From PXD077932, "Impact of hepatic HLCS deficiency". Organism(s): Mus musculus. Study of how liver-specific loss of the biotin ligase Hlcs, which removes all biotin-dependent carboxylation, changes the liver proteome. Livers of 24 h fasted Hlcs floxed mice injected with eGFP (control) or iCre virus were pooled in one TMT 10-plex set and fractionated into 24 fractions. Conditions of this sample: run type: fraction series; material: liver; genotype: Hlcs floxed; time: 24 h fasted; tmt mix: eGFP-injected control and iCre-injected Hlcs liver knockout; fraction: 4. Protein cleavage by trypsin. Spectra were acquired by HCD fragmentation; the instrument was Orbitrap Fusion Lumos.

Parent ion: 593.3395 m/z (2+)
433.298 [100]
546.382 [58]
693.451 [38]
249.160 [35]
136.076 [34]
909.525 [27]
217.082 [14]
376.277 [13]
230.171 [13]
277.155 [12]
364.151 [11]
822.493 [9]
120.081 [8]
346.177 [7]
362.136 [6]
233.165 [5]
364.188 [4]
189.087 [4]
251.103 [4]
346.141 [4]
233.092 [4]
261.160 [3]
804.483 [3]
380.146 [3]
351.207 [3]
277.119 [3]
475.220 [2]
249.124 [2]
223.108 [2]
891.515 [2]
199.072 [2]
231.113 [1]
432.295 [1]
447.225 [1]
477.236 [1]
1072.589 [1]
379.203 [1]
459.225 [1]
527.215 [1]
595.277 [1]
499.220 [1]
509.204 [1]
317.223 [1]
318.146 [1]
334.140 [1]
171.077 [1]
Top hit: LYSEFLGK[TMT6plex]
Posterior probability: 99%
Modified residues: a TMT 6/10/11-plex tag on K8
Elemental formula: C54[13C]4H89N10[15N]O15
Error: +0.0 ppm
Matched intensity: 96%
Bond coverage: 7 of 7
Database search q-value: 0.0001
Observed mass: 1184.664 Da
Explained peaks:
y2	433.298
y3	546.382
y4	693.451
a2	249.160
imm Y	136.076
y6	909.525
internal-SE	217.082
y1	376.277
tag ion	230.171
b2	277.155
internal-SEF	364.151
y5	822.493
imm F	120.081
b3-18	346.177
internal-YSE-18	362.136
internal-FL-28	233.165
b3	364.188
internal-SE-28	189.087
internal-YS	251.103
internal-SEF-18	346.141
internal-YS-18	233.092
internal-FL	261.160
y5-18	804.483
internal-YSE	380.146
internal-EF	277.119
b4-18	475.220
internal-EF-28	249.124
internal-YS-28	223.108
y6-18	891.515
internal-SE-18	199.072
internal-EFLG	447.225
internal-SEFL	477.236
y7	1072.589
internal-YSEF	527.215